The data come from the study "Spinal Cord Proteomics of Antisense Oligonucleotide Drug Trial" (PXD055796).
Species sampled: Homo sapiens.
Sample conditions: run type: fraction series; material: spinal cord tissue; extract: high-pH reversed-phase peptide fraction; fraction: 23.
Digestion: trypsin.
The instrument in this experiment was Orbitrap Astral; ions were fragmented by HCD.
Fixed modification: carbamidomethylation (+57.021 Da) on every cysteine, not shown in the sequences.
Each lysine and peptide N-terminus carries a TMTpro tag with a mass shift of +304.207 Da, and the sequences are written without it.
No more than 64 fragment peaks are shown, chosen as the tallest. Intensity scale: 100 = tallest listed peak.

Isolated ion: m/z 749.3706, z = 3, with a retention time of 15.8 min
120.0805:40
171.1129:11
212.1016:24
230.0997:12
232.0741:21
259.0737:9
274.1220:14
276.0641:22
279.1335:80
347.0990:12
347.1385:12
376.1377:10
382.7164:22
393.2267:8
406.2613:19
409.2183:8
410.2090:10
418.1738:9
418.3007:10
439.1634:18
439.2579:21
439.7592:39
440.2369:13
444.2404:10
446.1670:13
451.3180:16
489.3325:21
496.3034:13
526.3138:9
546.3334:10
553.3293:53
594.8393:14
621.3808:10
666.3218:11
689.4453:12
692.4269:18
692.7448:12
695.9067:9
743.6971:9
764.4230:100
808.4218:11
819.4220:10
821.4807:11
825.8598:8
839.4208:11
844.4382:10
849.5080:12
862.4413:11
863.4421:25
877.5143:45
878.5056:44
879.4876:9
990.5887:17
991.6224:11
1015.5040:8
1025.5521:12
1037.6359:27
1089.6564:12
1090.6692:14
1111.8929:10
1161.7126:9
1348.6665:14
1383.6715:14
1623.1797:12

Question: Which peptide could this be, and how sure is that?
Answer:
- TFPNLLVACDVCLCPY (prob. 0.99)

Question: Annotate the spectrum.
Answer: 120.0805 -> imm. F, 279.1335 -> y2, 347.0990 -> internal ACD, 406.2613 -> b1, 439.1634 -> y3, 446.1670 -> internal VACD, 553.3293 -> b2, 743.6971 -> p-17^3+, 764.4230 -> b4, 849.5080 -> a5, 877.5143 -> b5, 990.5887 -> b6, 1089.6564 -> b7, 1090.6692 -> b7 iso1

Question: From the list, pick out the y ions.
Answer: y2 and y3.

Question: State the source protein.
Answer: Delta-aminolevulinic acid dehydratase (ALAD, P13716), residues 111 to 126.

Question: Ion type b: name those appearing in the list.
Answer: b1, b2, b4, b5, b6 and b7.